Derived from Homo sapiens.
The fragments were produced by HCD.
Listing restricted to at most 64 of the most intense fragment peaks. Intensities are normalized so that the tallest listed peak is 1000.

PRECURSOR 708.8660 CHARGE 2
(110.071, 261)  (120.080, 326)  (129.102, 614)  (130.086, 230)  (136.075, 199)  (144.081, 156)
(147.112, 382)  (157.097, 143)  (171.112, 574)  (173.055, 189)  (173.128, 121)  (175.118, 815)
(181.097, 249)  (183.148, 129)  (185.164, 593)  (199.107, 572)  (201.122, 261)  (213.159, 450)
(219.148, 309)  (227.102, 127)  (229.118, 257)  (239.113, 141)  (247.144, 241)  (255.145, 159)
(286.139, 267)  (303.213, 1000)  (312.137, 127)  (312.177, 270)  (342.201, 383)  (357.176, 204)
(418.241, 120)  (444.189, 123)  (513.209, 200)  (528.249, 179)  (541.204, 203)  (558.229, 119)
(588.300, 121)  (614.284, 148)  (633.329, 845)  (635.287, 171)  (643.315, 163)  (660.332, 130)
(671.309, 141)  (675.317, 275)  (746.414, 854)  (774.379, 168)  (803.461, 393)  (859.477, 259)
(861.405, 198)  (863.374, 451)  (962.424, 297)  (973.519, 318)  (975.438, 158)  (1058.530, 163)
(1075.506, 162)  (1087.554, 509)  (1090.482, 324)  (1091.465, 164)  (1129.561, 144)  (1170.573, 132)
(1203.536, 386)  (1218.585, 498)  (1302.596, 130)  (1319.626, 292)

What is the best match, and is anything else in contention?
1) PTMNNLISQDKR 0.99

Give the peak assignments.
mz,ion
303.213,y2
746.414,y6
633.329,y5
175.118,y1
171.112,a2
199.107,b2
181.097,b2-H2O
541.204,b5-NH3
671.309,b6
660.332,y11 2+
312.137,b3-H2O
444.189,b4
418.241,y3
558.229,b5

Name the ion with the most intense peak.
The signal at m/z 303.213 is annotated y2: the last 2 residues (KR), charge 1+.

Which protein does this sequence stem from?
E3 ubiquitin-protein ligase RNF213 (RNF213, Q63HN8), residues 4697 to 4708.